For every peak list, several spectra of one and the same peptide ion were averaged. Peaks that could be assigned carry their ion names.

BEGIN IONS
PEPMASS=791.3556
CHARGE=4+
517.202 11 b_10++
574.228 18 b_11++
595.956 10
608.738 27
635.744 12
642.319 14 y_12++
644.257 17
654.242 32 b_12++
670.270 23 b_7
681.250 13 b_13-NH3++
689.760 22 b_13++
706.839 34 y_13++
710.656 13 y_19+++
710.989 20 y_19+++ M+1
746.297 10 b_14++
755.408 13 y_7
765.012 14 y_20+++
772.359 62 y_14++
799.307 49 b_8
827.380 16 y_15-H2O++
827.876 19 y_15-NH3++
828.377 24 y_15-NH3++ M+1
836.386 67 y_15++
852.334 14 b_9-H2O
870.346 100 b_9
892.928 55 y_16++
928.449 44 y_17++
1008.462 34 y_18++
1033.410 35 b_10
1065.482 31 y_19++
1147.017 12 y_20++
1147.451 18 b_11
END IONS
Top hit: THTGASDEAYNC(+57.02)ALQMEDEAGRPGFHLGK
Posterior probability: 90%
Modified residues: carbamidomethylation on C12
Molecular formula: C132H200N40O47S2
Residues whose order the peaks leave open: T1-D7, D18-R22, P23-K29

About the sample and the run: Organism: Zea mays. The method of fragmentation was CID.